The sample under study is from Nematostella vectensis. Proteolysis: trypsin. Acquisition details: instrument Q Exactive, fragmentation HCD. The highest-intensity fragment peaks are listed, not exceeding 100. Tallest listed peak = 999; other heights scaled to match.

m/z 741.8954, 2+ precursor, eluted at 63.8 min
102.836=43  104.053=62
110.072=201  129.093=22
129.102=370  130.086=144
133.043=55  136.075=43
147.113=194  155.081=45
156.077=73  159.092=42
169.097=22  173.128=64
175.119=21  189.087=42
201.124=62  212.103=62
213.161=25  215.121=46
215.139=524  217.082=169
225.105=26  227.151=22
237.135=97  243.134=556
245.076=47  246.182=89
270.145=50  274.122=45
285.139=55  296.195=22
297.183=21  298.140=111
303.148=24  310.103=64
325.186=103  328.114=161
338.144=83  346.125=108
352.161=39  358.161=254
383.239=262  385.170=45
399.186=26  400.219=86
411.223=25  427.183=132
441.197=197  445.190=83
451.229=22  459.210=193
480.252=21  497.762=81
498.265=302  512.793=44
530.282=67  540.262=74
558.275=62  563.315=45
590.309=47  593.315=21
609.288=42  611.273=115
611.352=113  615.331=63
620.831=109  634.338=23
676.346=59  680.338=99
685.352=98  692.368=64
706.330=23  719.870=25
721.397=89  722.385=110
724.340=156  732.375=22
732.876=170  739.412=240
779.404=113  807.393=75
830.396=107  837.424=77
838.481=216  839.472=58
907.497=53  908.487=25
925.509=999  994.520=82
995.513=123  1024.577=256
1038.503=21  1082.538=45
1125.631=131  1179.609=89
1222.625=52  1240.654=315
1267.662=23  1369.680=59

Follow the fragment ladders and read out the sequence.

Precursor m/z 741.8954 at 2+ works out to 1481.776 Da neutral mass.

Beginning at water plus a proton (19.018), read the y ions from the C-terminus:
y1 147.113: +128.095 = K
y2 246.182: +99.069 = V
y3 383.239: +137.057 = H
y4 498.265: +115.026 = D
y5 611.352: +113.087 = L/I
y6 739.412: +128.060 = Q
y7 838.481: +99.069 = V
y8 925.509: +87.028 = S
y9 1024.577: +99.068 = V
y10 1125.631: +101.054 = T
y11 1240.654: +115.023 = D
y12 1369.680: +129.026 = E
Subtracting the last y ion from MH+: 113.10 = L/I

The b series is read from the N-terminus and starts from a proton (1.007):
b2 243.134: +242.127 = a gap consistent with E + L/I, or K + N
b3 358.161: +115.027 = D
b4 459.210: +101.049 = T
b5 558.275: +99.065 = V

For the matched peptide, IEDTVSVQLDHVK, the calculated mass is 1481.773 Da. Telling L from I takes more than these masses.

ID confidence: 99%
Assignments:
110.072 → immonium H
129.102 → y1-H2O
130.086 → y1-NH3
147.113 → y1
173.128 → internal TV-CO
189.087 → internal DT-CO
201.124 → internal TV
215.139 → a2
217.082 → internal DT
237.135 → internal HV
243.134 → b2
245.076 → internal ED
246.182 → y2
328.114 → internal EDT-H2O
346.125 → internal EDT
352.161 → internal DHV
358.161 → b3
383.239 → y3
411.223 → y7-NH3^2
441.197 → b4-H2O
445.190 → internal EDTV
459.210 → b4
480.252 → y4-H2O
498.265 → y4
512.793 → y9^2
530.282 → a5
540.262 → b5-H2O
558.275 → b5
563.315 → y10^2
611.352 → y5
620.831 → y11^2
676.346 → y12-H2O^2
685.352 → y12^2
721.397 → y6-H2O
722.385 → y6-NH3
739.412 → y6
838.481 → y7
907.497 → y8-H2O
908.487 → y8-NH3
925.509 → y8
1024.577 → y9
1082.538 → b10-H2O
1125.631 → y10
1240.654 → y11
1369.680 → y12